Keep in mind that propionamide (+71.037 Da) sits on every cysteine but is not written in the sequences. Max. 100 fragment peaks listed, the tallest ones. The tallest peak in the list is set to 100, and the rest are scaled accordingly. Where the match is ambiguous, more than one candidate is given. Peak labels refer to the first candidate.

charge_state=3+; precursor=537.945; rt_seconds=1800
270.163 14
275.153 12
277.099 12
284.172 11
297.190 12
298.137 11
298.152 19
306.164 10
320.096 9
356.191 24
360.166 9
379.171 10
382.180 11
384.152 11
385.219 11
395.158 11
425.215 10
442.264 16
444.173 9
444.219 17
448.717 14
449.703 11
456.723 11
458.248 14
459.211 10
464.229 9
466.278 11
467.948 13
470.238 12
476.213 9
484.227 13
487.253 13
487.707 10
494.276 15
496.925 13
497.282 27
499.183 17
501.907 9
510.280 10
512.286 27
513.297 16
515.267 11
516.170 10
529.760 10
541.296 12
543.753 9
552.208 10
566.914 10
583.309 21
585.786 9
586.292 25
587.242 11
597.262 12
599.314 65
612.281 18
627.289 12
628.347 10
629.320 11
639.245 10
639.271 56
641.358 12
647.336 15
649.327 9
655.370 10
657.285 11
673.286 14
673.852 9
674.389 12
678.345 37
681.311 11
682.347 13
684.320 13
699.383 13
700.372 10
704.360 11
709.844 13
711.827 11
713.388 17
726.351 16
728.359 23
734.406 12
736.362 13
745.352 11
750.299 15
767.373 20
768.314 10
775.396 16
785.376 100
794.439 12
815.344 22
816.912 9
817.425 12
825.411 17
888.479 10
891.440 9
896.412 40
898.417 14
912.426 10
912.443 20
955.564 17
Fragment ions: 284.172 [y2 +HK]; 512.286 [y4 +DL]; 599.314 [y5 +S]; 728.359 [y6 +E]; 785.376 [y7 +G]; 649.327 [y12^2+]; 444.219 [b3 +WKE]; 628.347 [b5 +LA]; 699.383 [b6 +A]; 494.276 [y4-H2O]; 767.373 [y7-H2O]; 896.412 [y8-NH3]; 484.227 [y9-NH3^2+]; 704.360 [y13-H2O^2+]; 298.152 [b2-NH3]; 306.164 [b5-NH3^2+]; 442.264 [int. KELA]
Suggested sequence: WKELAAQGESDLHK (0.99)
Formula: C71H110N20O23
Share of listed intensity explained: 27%
Bonds covered: 9 of 13
Protein: Isoform 4 of Dual specificity calcium/calmodulin-dependent 3',5'-cyclic nucleotide phosphodiesterase 1A (PDE1A, P54750-4)
Taxon: Homo sapiens

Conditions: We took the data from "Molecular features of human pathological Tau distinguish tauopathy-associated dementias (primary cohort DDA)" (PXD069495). organism=Homo sapiens. The protease used was trypsin. Acquisition was done on timsTOF Pro.